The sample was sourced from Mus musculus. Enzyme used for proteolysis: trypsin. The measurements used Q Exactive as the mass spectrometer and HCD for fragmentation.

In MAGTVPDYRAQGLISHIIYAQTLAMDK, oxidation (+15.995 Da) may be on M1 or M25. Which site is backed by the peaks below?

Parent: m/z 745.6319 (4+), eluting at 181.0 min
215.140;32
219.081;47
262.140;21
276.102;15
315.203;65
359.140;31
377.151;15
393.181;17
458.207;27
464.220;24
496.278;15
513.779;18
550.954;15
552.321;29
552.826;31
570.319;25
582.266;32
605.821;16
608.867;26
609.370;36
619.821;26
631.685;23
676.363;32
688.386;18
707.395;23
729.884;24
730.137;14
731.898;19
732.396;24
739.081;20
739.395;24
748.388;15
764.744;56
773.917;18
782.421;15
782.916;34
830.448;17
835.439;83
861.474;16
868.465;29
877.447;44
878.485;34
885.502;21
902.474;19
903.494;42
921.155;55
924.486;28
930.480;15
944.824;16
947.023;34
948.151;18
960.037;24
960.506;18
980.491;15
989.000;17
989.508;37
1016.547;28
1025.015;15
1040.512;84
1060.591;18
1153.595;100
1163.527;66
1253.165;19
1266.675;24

ion(s): y22^3 at 835.439, y9 at 1040.512 and y10 at 1153.595 | fits: M1 | does not fit: M25. Site = M1; peptide = M[+15.9949]AGTVPDYRAQGLISHIIYAQTLAMDK.

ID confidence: confident, 99%
Assigned peaks: 219.081 is b2 | 262.140 is y2 | 276.102 is b3 | 359.140 is b4-18 | 377.151 is b4 | 393.181 is y3 | 458.207 is b5-18 | 464.220 is y4 | 764.744 is y20^3 | 835.439 is y22^3 | 868.465 is y23^3 | 877.447 is y8 | 878.485 is y16-18^2 | 921.155 is y25^3 | 944.824 is y26^3 | 1040.512 is y9 | 1153.595 is y10 | 1266.675 is y11